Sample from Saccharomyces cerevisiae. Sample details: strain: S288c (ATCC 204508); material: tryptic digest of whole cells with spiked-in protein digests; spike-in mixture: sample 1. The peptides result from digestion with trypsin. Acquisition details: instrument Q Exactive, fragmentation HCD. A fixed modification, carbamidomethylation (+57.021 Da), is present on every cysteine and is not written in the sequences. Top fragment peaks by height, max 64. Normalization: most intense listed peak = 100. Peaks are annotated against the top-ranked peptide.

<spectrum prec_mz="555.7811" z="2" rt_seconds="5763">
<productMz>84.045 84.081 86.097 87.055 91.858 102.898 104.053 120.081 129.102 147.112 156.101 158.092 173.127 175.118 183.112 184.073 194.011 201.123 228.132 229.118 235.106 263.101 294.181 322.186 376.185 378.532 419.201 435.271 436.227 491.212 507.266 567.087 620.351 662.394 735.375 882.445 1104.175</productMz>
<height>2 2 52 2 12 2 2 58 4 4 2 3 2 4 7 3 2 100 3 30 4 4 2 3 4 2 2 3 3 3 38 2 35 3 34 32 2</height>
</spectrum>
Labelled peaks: 86.097 (imm. L/I), 87.055 (imm. N), 120.081 (imm. F), 158.092 (y1-NH3), 175.118 (y1), 201.123 (a2), 229.118 (b2), 235.106 (int FD-CO), 263.101 (int FD), 322.186 (y2), 376.185 (b3), 419.201 (y3-NH3), 436.227 (y3), 491.212 (b4), 507.266 (y4), 620.351 (y5), 735.375 (y6), 882.445 (y7)
Interpretation: DLFDIANFR - very high, 99%
Calculated mass: 1109.5506 Da
Share of listed intensity explained: 87%
Protein's organism: Saccharomyces cerevisiae